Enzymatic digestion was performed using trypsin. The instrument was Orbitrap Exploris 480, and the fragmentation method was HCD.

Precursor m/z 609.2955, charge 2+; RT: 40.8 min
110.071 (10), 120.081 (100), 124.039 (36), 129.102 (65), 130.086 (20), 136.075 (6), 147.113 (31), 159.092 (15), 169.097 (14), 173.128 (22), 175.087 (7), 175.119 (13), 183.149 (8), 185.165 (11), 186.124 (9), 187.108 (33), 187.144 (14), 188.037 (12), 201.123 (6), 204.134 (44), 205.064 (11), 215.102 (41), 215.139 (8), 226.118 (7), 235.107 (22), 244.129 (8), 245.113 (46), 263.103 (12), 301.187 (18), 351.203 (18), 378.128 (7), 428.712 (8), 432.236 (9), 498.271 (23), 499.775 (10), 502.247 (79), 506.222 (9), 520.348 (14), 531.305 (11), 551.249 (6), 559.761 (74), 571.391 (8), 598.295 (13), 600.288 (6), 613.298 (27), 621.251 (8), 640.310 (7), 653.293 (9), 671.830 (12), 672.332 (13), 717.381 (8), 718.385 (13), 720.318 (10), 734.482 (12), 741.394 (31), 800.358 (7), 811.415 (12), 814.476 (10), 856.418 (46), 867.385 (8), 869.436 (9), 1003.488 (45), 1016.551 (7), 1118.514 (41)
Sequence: VDFDKDFFGK (prob. 0.99)
Mods: none
Calculated monoisotopic mass: 1216.5764 Da
Mass error: +0.0 ppm
Explained intensity: 64%
Bond coverage: 9 of 9
Order not shown by the fragments: none
Peaks accounted for: 147.113 [y1], 204.134 [y2], 351.203 [y3], 498.271 [y4], 613.298 [y5], 741.394 [y6], 856.418 [y7], 428.712 [y7++], 1003.488 [y8], 502.247 [y8++], 1118.514 [y9], 559.761 [y9++], 215.102 [b2], 720.318 [b6], 867.385 [b7], 129.102 [y1-H2O], 130.086 [y1-NH3], 186.124 [y2-H2O], 551.249 [y9-NH3++], 187.108 [a2], 600.288 [prec-H2O++], 235.107 [internal DF-CO], 244.129 [internal DK], 263.103 [internal DF], 378.128 [internal DFD], 506.222 [internal DFDK], 120.081 [immonium F]